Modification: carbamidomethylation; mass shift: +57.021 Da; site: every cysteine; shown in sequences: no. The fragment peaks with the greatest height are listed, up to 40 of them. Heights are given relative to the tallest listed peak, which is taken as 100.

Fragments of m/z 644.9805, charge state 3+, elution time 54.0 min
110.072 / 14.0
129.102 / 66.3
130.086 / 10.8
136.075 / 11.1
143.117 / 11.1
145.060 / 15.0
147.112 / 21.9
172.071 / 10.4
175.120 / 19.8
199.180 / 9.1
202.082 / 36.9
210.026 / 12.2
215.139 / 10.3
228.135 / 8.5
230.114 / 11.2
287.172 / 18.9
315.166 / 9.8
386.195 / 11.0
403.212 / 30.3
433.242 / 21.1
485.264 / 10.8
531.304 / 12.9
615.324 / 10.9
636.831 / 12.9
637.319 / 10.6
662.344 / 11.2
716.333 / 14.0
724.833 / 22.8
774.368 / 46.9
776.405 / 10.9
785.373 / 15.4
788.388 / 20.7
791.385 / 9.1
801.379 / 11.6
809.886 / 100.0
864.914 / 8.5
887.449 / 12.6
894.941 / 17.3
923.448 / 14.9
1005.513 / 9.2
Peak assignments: b2 145.06, y1 175.12, b3 202.08, int(VQ) 228.14, a4 287.17, b4 315.17, y3 403.21, b6 485.26, y4 531.30, y5 662.34, y11^2 724.83, y12^2 774.37, y6 791.39, y13-17^2 801.38, y13^2 809.89, y15^2 894.94, y16^2 923.45
Call: SGGLAVQRDEEEMKPMR
Confidence: 99%
Modifications: none | Theoretical neutral mass: 1931.9193 Da | Share of listed intensity explained: 53% | Backbone bonds with an ion: 11 of 16 | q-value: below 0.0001 | Protein match: Major facilitator superfamily (MFS) profile domain-containing protein (DPMN_119543, A0A9D4GJD3)

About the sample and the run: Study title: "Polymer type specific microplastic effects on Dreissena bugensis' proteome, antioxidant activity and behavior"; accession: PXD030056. The biological material was derived from Dreissena rostriformis bugensis. The proteins had been digested by trypsin. Instrument used: Q Exactive HF-X.